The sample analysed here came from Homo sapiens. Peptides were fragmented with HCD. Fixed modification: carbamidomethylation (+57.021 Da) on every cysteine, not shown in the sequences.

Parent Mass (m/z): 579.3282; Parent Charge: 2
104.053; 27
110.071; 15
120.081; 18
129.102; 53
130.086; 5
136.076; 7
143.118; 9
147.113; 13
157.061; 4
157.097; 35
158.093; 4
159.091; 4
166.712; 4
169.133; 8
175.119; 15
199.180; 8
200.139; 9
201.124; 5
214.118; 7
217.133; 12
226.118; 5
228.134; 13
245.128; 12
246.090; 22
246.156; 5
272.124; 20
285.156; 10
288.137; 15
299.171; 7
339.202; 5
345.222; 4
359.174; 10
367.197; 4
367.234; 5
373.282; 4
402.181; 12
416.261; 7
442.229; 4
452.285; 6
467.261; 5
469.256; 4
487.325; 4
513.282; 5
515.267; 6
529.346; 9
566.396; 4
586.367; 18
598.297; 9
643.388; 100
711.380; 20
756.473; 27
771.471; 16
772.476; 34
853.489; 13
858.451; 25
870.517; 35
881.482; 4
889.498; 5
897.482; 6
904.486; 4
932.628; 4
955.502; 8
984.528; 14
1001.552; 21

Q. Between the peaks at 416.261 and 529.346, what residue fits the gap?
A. Difference 113.085, in line with leucine or isoleucine (L/I) (residue mass 113.084).

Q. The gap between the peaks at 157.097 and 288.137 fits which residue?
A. Measured gap 131.040 versus residue mass 131.040: a match to methionine (M).

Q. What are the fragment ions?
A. 643.39 [y7]; 129.10 [a1]; 870.52 [y9]; 157.10 [b1]; 104.05 [imm M]; 756.47 [y8]; 246.09 [int MN]; 1001.55 [y10]; 586.37 [y6]; 288.14 [b2]; 175.12 [y1]; 984.53 [y10-NH3]; 853.49 [y9-NH3]; 228.13 [int NL]; 402.18 [b3]; 285.16 [int NLG]; 359.17 [int MNL]; 200.14 [int NL-CO]; 529.35 [y5]; 416.26 [y4]; 299.17 [int GGLA]; 515.27 [b4]; 246.16 [y2]; 345.22 [y3]; 158.09 [y1-NH3]

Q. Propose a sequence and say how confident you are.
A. [+43.0058]-LMNLGGLAVAR - 99%

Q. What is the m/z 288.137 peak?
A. m/z 288.137 is labelled b2, which refers to the first 2 residues (LM), charge 1+.

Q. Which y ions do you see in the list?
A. y1, y2, y3, y4, y5, y6, y7, y8, y9 and y10.

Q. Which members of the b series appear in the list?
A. b1, b2, b3 and b4.

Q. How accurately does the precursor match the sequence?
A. The deviation from the calculated m/z of 579.3266 is +2.7 ppm.